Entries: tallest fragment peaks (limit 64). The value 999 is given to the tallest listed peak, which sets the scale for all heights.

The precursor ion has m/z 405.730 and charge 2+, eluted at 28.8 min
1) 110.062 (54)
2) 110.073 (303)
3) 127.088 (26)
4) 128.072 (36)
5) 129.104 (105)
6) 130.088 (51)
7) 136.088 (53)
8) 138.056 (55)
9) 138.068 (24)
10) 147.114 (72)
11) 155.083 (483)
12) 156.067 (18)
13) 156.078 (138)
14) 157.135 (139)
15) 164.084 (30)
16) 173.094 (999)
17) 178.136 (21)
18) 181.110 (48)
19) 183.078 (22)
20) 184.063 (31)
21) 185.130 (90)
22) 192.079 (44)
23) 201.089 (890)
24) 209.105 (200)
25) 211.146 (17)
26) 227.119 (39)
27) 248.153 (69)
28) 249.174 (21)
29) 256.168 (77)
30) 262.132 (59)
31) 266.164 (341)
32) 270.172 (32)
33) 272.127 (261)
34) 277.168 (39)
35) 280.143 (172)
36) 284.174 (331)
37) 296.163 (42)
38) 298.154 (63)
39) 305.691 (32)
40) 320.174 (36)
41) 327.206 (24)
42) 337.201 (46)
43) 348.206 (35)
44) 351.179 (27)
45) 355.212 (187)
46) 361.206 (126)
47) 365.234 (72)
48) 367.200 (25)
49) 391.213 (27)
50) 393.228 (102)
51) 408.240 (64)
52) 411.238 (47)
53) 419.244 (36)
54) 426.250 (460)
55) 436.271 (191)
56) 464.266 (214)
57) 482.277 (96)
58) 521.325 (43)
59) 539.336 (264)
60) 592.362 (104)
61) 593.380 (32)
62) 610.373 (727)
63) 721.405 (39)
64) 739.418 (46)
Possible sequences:
- AEALAAHK [very strong, 99%]
Chemical formula: C35H59N11O11
Calculated mass: 809.4396 Da
Backbone bonds with an ion: 7 of 7
Protein match: Protein disulfide-isomerase (P4HB, P07237)
Residues: 35-42
Measured neutral mass: 809.445 Da
Stretches of unproven order: none
Peak identities: 173.094 [a2+]; 201.089 [b2+]; 610.373 [y6+]; 426.250 [y4+]; 266.164 [y2-H2O+]; 284.174 [y2+]; 110.073 [H immonium]; 539.336 [y5+]; 272.127 [b3+]; 209.105 [internal-AH]; 355.212 [y3+]; 280.143 [internal-AAH]; 157.135 [internal-AL-CO]; 361.206 [y7-H2O++]; 129.104 [y1-H2O+]; 393.228 [internal-LAAH]; 185.130 [internal-AL]; 256.168 [internal-ALA]; 147.114 [y1+]; 408.240 [y4-H2O+]; 130.088 [y1-NH3+]; 181.110 [internal-AH-CO]; 739.418 [y7+]; 337.201 [y3-H2O+]; 721.405 [y7-H2O+]; 270.172 [y5++]; 305.691 [y6++]; 367.200 [b4-H2O+]; 327.206 [internal-ALAA]; 183.078 [b2-H2O+]

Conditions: Species of origin: Homo sapiens. Frag. method: HCD.